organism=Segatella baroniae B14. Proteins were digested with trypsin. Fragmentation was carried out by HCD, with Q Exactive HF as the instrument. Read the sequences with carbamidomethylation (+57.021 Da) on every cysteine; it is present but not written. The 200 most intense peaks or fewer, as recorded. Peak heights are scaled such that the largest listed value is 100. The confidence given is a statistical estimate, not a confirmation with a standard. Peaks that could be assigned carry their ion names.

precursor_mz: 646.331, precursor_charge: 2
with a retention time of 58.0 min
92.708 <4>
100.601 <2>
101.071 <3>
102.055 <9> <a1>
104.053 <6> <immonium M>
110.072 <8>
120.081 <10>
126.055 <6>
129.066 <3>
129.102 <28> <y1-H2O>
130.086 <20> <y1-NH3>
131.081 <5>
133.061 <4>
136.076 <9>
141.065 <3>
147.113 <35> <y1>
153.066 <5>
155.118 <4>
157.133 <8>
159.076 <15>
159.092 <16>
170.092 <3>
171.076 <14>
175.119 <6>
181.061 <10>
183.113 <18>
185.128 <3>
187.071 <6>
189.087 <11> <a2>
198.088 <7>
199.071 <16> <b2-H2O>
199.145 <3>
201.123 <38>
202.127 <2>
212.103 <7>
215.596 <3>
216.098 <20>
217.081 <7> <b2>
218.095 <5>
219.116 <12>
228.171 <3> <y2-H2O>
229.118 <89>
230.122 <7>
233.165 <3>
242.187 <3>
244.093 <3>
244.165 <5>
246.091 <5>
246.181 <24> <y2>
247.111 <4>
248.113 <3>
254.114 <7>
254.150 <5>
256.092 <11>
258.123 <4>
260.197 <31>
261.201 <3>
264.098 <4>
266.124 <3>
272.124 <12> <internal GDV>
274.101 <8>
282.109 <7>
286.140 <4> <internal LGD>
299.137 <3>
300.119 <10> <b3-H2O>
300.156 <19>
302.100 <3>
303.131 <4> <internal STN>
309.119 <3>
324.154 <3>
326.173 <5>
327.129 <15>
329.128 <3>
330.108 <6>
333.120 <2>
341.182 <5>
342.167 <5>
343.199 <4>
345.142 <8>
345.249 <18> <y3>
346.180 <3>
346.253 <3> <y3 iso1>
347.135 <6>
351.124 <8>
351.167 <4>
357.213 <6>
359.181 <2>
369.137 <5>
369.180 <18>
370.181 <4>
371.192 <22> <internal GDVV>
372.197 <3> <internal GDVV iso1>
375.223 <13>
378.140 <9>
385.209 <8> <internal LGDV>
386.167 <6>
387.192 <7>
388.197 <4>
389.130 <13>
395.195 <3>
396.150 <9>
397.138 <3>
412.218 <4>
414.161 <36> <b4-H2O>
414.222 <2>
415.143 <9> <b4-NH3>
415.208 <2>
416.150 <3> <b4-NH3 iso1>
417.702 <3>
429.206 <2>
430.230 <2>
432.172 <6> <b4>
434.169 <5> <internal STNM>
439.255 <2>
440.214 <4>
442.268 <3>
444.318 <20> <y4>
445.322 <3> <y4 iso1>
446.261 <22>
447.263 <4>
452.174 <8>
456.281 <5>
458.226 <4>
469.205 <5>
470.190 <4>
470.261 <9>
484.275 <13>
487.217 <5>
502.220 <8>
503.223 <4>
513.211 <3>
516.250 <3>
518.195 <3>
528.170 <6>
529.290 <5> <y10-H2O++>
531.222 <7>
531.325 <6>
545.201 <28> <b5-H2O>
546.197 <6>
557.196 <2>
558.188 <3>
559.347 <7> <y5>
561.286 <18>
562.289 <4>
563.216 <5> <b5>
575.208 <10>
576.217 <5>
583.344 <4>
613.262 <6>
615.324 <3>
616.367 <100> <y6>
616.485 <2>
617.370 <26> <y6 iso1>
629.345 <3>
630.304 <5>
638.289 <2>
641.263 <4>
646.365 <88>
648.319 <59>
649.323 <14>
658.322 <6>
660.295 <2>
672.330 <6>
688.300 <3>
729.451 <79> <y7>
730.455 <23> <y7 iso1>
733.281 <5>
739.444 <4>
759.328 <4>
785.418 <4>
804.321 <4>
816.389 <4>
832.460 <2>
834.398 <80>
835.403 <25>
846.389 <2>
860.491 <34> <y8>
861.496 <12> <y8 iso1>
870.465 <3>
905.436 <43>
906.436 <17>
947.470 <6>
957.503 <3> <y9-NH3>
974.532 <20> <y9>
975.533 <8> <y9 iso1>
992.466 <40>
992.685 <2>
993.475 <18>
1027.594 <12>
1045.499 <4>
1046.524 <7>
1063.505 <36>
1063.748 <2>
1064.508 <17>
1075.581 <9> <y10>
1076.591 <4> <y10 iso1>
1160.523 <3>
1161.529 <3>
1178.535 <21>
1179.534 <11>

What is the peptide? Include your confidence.
ESTNMLGDVVVK (99%)
Probable second peptide in the scan: LDASAWSDADLK (2+, m/z 646.31): b2 229.118; y2 260.197; b3 300.156; y3 375.223; y4 446.261; b5 458.226; y5 561.286; y6 648.319; y7 834.398; y8 905.436; y9 992.466; y10 1063.505; y11 1178.535